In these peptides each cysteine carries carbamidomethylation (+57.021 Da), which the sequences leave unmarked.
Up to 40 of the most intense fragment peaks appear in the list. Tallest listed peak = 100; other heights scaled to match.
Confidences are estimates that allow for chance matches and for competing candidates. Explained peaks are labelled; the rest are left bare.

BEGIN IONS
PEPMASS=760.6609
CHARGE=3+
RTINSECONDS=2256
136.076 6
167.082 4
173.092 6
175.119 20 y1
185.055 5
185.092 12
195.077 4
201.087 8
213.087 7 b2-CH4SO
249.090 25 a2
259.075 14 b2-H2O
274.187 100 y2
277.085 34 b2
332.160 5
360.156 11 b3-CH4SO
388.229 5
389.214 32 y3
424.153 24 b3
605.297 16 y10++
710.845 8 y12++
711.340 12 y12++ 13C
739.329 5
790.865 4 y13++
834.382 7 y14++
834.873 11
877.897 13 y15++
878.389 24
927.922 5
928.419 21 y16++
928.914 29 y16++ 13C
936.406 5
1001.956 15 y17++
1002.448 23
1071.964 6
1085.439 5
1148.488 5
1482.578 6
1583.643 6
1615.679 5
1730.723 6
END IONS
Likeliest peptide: M(+15.99)EFTSSCPNVSERSFDN(+0.98)VR with an M+1 precursor
Match probability: 55%
Also possible: M(+15.99)EFTSSCPN(+0.98)VSERSFDN(+0.98)VR (prob. 25%); none of these (prob. 20%)
Neutral mass: 2278.961 Da (M+1 peak)

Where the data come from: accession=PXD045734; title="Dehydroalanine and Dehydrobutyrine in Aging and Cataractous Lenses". Organism(s): Homo sapiens. Sample details: material: lens fiber cells; extract: urea-insoluble fraction; lens region: outer nucleus. For digestion, trypsin was used. Run on Q Exactive, fragmented with HCD.